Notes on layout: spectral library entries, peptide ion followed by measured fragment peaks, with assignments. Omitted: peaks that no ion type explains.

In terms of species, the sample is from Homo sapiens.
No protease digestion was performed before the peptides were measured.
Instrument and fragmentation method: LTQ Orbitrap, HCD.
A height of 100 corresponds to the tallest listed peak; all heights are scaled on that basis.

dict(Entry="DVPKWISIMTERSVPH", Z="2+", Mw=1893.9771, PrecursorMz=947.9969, peaks=[
    (110.0707, 11, "immonium H"),
    (156.0760, 21, "y1"),
    (187.1067, 14, "a2"),
    (226.1538, 98, "internal-PK"),
    (235.1178, 35, "y2-H2O"),
    (253.1282, 75, "y2"),
    (412.2316, 37, "internal-PKW"),
    (525.3158, 17, "internal-PKWI"),
    (595.3292, 9, "y5"),
    (626.3262, 22, "b5"),
    (724.3728, 8, "y6"),
    (728.3698, 7, "y12++"),
    (728.8710, 9, "y12++ M+1"),
    (825.4179, 17, "y7"),
    (832.4324, 7, "y14-NH3++"),
    (840.9447, 50, "y14++"),
    (956.4575, 40, "y8"),
    (1069.5421, 17, "y9"),
    (1156.5726, 100, "y10"),
    (1269.6556, 75, "y11"),
    (1455.7317, 64, "y12"),
    (1583.8370, 10, "y13"),
    (1614.8513, 20, "a14"),
    (1642.8629, 18, "b14"),
    (1643.8666, 21, "b14 M+1")
])
Certainty: confident, 99%

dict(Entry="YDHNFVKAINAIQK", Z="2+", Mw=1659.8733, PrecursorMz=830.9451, peaks=[
    (110.0710, 45, "immonium H"),
    (129.1018, 34, "y1-H2O"),
    (257.1597, 46, "y2-H2O"),
    (258.1436, 74, "y2-NH3"),
    (275.1700, 60, "y2"),
    (416.1545, 59, "b3"),
    (530.1979, 44, "b4"),
    (573.3334, 30, "y5"),
    (677.2646, 61, "b5"),
    (691.8963, 100, "y12++"),
    (757.4532, 39, "y7"),
    (776.3323, 69, "b6"),
    (821.9374, 29, "precursor-H2O++"),
    (822.4297, 38, "precursor-NH3++"),
    (885.5490, 61, "y8"),
    (957.4523, 35, "b8-H2O"),
    (984.6182, 43, "y9"),
    (1131.6816, 44, "y10"),
    (1245.7294, 38, "y11"),
    (1273.6281, 31, "b11"),
    (1386.7101, 38, "b12")
])
Certainty: confident, 99%